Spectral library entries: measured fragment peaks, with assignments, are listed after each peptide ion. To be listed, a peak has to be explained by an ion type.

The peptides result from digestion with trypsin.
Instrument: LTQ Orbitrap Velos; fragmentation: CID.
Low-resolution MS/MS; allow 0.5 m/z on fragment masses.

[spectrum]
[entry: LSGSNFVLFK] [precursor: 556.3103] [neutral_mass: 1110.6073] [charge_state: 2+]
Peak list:
[201.09,149] (b2)
[294.15,111] (y2)
[407.29,184] (y3)
[456.24,43] (y8++)
[499.67,126] (y9++)
[506.33,107] (y4)
[547.39,1000] (p-H2O++)
[653.45,85] (y5)
[687.43,46] (b7-H2O)
[688.34,65] (b7-NH3)
[705.48,77] (b7)
[767.49,151] (y6)
[768.54,49] (y6 isotope)
[800.51,36] (b8-H2O)
[801.41,48] (b8-NH3)
[818.44,67] (b8)
[854.50,102] (y7)
[911.51,918] (y8)
[912.50,302] (y8 isotope)
[965.50,71] (b9)
[980.55,51] (y9-H2O)
[998.51,320] (y9)
[999.54,146] (y9 isotope)
Match confidence: high

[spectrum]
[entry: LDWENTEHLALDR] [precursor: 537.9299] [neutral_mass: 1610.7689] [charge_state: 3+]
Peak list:
[229.11,56] (b2)
[415.16,26] (b3)
[462.07,187] (y11+++)
[474.32,28] (y4)
[477.98,39] (y8++)
[526.05,121] (y9-H2O++ or b4-H2O)
[599.51,171] (y10++)
[692.58,1000] (y11++)
[750.12,281] (y12++)
Match confidence: high

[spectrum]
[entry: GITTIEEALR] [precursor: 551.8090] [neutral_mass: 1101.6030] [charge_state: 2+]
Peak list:
[288.17,77] (y2)
[355.19,94] (b4-H2O)
[359.21,59] (y3)
[466.75,365] (y8++)
[468.25,227] (b5-H2O)
[486.16,253] (b5)
[487.17,60] (b5 isotope)
[488.30,145] (y4)
[523.27,98] (y9++)
[542.62,1000] (p-H2O++)
[597.36,63] (b6-H2O)
[617.33,683] (y5)
[618.39,73] (y5 isotope)
[726.43,211] (b7-H2O)
[730.49,141] (y6)
[815.47,99] (b8)
[831.48,177] (y7)
[928.55,84] (b9)
[932.57,191] (y8)
Match confidence: high

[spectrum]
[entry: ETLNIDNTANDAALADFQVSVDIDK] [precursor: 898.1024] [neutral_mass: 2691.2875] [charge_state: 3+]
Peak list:
[490.35,222] (y4)
[553.45,66] (b5-H2O)
[571.42,142] (b5)
[589.42,155] (y5)
[619.06,59] (y11++)
[637.04,101] (b12++)
[672.58,284] (b13++)
[676.33,577] (y6)
[719.88,55] (b14-H2O++)
[729.09,214] (b14++)
[764.60,174] (b15++)
[775.47,339] (y7)
[886.60,110] (b17-H2O++ or y8-NH3)
[959.65,82] (b18++)
[1000.31,158] (b19-H2O++)
[1004.20,56] (y19++)
[1009.21,1000] (b19++)
[1043.84,87] (b20-H2O++)
[1050.72,132] (y9)
[1051.65,54] (y9 isotope)
[1052.78,152] (b20++ or y20-H2O++)
[1061.74,124] (y20++)
[1093.32,366] (b21-H2O++)
[1102.03,82] (b21++)
[1159.83,86] (b22++)
[1165.65,375] (y10)
[1166.65,165] (y10 isotope)
[1201.64,79] (b11)
[1216.44,294] (b23++)
[1236.73,298] (y11)
[1237.75,135] (y11 isotope)
[1273.86,173] (b24++)
[1326.68,73] (b13-NH3)
[1343.68,295] (b13)
[1344.70,105] (b13 isotope)
[1456.81,140] (b14)
[1527.76,109] (b15)
[1528.75,69] (b15 isotope)
[1642.85,57] (b16)
Match confidence: high

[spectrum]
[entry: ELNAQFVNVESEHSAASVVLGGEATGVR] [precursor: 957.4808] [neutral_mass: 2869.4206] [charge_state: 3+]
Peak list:
[331.15,68] (y3)
[685.31,100] (b6-H2O)
[689.44,370] (y7)
[690.43,98] (y7 isotope)
[746.39,1000] (y8)
[747.35,217] (y8 isotope)
[859.55,434] (y9)
[860.57,137] (y9 isotope)
[864.15,129] (y18++ or b16++)
[928.68,110] (y19++)
[997.73,224] (b19-H2O++ or b9-H2O)
[1006.63,454] (b19++)
[1015.71,59] (b9)
[1035.28,370] (y21++)
[1063.34,636] (b20++)
[1082.64,110] (b21-H2O++)
[1084.75,287] (y22++)
[1091.78,430] (b21++)
[1120.44,62] (b22++)
[1158.31,449] (y23++)
[1215.82,65] (y13)
[1220.44,140] (b24++)
[1222.40,265] (y24++)
[1257.94,147] (y25++)
[1261.74,97] (b25-H2O++)
[1270.90,331] (b25++)
[1314.80,184] (y26++)
[1349.07,297] (b27++)
Match confidence: high